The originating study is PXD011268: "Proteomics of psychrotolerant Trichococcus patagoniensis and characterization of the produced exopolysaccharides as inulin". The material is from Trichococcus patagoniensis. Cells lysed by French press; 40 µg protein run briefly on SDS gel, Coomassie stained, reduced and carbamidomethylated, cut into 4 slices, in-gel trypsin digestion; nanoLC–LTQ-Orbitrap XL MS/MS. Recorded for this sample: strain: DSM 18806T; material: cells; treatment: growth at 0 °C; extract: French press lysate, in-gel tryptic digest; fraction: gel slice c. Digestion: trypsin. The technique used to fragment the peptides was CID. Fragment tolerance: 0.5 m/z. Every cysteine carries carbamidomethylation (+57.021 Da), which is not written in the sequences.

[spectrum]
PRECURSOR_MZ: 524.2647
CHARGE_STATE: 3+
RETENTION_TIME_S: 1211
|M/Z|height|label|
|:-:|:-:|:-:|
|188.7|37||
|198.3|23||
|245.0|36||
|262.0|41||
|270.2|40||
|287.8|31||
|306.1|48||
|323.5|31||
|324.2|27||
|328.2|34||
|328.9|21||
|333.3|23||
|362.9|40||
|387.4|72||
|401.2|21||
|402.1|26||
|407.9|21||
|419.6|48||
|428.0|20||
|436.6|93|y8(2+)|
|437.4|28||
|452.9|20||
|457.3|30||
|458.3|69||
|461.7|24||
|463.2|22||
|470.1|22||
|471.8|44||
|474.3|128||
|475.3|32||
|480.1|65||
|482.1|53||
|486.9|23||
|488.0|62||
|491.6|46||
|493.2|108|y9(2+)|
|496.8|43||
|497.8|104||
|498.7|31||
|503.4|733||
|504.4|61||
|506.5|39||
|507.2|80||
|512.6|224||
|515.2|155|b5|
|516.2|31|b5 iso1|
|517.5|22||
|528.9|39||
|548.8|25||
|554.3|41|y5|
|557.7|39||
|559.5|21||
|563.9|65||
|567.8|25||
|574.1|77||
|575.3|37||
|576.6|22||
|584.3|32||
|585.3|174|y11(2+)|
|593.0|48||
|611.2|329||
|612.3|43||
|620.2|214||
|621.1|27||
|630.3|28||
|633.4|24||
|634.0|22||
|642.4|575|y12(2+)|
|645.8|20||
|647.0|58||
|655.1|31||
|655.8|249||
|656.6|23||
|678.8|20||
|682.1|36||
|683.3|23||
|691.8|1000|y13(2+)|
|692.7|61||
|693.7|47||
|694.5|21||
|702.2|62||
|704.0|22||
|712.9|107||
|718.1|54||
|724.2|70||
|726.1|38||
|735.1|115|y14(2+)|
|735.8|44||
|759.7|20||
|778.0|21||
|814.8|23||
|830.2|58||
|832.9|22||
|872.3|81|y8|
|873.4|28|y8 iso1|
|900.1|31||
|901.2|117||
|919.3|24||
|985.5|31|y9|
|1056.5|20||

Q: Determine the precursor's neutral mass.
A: Neutral mass = 3 × (m/z − 1.00728) = 1569.772 Da.

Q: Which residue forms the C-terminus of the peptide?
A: That is arginine (R).

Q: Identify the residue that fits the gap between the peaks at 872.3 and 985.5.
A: It works out to 113.2, which fits leucine or isoleucine (L/I) (residue mass 113.1).

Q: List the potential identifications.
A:
- TSVNIAIGCTGGQHR | 99%